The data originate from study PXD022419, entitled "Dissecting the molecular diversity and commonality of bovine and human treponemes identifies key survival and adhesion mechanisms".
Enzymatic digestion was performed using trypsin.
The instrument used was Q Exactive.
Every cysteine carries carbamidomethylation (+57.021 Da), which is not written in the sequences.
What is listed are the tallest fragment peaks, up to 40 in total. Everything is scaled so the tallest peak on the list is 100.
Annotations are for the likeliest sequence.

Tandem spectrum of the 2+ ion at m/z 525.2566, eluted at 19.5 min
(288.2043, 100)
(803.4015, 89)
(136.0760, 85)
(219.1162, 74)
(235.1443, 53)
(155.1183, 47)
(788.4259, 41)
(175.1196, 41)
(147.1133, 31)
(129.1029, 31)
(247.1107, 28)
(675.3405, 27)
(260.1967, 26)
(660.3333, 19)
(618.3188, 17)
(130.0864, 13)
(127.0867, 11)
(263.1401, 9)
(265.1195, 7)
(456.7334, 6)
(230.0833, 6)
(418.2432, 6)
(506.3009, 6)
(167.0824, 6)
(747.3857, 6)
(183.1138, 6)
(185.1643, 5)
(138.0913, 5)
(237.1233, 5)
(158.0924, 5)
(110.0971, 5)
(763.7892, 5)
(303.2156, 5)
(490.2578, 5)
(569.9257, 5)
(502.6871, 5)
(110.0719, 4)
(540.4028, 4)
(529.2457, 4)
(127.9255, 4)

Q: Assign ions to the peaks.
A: 175.1196 y1 +R; 288.2043 y2 +L; 490.2578 y4 +SD; 618.3188 y5 +Q; 803.4015 y7 +GQ; 247.1107 b2 +M[Oxidation]V; 158.0924 y1-NH3; 237.1233 y4-NH3^2; 183.1138 b2-CH4SO; 219.1162 a2

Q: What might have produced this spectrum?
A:
* M[Oxidation]VGQQSDLR: near certain

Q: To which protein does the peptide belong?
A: VWFA domain-containing protein (HMPREF9195_01818, A0AA87NQQ6, Treponema medium), residues 512 to 520.

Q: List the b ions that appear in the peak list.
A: b2.